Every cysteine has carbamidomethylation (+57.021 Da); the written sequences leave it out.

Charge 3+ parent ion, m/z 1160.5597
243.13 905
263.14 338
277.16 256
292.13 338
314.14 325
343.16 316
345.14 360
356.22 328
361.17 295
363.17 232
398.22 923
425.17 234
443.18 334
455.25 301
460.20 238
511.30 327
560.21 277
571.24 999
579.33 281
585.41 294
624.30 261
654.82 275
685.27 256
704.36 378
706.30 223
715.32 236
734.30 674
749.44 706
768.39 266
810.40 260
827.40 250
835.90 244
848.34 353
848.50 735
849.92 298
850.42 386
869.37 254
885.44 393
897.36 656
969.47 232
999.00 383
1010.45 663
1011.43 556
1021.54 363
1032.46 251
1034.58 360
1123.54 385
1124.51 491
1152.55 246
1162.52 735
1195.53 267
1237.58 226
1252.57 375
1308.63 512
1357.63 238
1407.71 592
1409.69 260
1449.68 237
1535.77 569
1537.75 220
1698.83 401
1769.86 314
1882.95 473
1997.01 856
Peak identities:
* 571.24 = internal PESEQ
* 1997.01 = b18+
* 848.50 = b8+
* 749.44 = b7+
* 734.30 = internal PESEQY
* 1407.71 = b13+
* 1535.77 = b14+
* 1308.63 = b12+
* 1882.95 = b17+
* 1698.83 = b15+
* 885.44 = b16++
* 850.42 = b15++ 13C
* 999.00 = b18++
* 704.36 = b13++
* 345.14 = internal SEQ
* 1034.58 = b10+
* 443.18 = internal PESE
* 356.22 = internal IIE
* 314.14 = internal PES
* 343.16 = y3-H2O+
* 1769.86 = b16+
* 849.92 = b15++
* 361.17 = y3+
* 579.33 = b5+
* 654.82 = b12++
* 768.39 = b14++
* 1152.55 = y9-H2O+
* 363.17 = internal QYA
Top hit: VTQHLGIVGECNVQYALNPESEQYYIIEVN 90%
Modifications: only the fixed ones
Formula: C154H235N39O51S
Monoisotopic mass: 3478.6715 Da
Intensity explained: 49%
Cleavages seen: 12 of 29
Protein: Multifunctional protein CAD (CAD, P27708)
Location: 655-684
Protein's organism: Homo sapiens
Observed mass: 3478.657 Da
Order taken from the database: V1-L5, G6-I7, G9-E10, C11-N12, P19-I27, E28-N30

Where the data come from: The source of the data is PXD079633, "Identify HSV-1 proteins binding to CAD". This sample is of Homo sapiens origin. Experimental condition: strain: HEK293T; material: cell lysate; genotype: overexpression of Flag-tagged CAD; treatment: HSV-1 infection. Enzyme used for proteolysis: trypsin. Mass spectrometer: Q Exactive. Fragmentation method: HCD.